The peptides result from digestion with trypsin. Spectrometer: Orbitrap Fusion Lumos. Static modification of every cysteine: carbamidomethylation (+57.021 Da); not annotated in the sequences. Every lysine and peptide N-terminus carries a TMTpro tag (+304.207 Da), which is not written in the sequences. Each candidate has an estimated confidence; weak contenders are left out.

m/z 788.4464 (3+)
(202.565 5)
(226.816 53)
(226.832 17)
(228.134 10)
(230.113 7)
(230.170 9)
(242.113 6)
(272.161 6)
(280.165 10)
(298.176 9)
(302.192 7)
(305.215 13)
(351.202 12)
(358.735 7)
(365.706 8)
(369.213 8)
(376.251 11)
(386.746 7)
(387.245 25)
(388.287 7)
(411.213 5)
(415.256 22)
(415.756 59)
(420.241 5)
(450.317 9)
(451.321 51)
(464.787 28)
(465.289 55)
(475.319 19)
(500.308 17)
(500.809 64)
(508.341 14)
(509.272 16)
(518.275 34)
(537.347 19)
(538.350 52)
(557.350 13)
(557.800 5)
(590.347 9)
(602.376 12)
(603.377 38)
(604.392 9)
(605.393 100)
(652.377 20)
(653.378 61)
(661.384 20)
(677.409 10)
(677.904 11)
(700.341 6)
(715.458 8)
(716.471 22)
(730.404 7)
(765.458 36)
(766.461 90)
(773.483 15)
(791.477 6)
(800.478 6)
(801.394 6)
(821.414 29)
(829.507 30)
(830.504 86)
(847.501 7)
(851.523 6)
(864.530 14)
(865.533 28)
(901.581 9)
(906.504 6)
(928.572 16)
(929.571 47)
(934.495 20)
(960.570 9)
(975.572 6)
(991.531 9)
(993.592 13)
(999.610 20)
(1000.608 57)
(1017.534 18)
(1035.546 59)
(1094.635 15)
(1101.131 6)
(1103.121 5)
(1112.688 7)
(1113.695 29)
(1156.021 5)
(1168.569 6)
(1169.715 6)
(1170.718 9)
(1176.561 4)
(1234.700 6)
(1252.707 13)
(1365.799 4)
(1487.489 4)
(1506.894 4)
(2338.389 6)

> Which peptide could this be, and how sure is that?
N(+0.98)GLACITPISALNQPGK - very strong

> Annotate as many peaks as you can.
cleaved tag	305.215
b1	420.241
y1	451.321
y2	508.341
b3	590.347
y3	605.393
b4	661.384
b5	821.414
y5	847.501
a6	906.504
b6	934.495
b7-H2O	1017.534
b7	1035.546

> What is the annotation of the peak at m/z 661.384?
For m/z 661.384, the assignment is b4: the first 4 residues (NGLA), charge 1+.

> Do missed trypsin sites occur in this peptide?
No missed sites.

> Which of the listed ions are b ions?
b1, b3, b4, b5, b6 and b7.

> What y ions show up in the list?
y1, y2, y3 and y5.